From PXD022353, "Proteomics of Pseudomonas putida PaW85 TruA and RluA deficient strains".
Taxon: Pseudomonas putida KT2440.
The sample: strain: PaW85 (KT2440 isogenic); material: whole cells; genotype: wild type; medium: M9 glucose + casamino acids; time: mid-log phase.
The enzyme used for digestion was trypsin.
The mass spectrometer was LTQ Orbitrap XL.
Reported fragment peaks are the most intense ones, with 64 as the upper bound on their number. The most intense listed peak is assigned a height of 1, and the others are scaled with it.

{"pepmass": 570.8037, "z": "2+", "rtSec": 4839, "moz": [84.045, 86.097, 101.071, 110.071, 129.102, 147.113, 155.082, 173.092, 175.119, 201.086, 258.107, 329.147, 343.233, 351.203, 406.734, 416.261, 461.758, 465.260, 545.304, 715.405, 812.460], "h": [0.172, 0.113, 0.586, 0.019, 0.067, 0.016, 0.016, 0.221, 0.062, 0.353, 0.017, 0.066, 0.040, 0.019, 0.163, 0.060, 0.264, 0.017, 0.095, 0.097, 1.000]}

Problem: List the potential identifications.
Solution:
* AEQPGLELQR (very high)

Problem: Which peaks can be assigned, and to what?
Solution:
175.119 y1+
416.261 y3+
545.304 y4+
715.405 y6+
812.460 y7+
406.734 y7++
201.086 b2+
329.147 b3+
461.758 y8-H2O++
173.092 a2+
155.082 PG internal
258.107 EQ internal
84.045 Imm-E-H2O
86.097 Imm-L/I
101.071 Imm-Q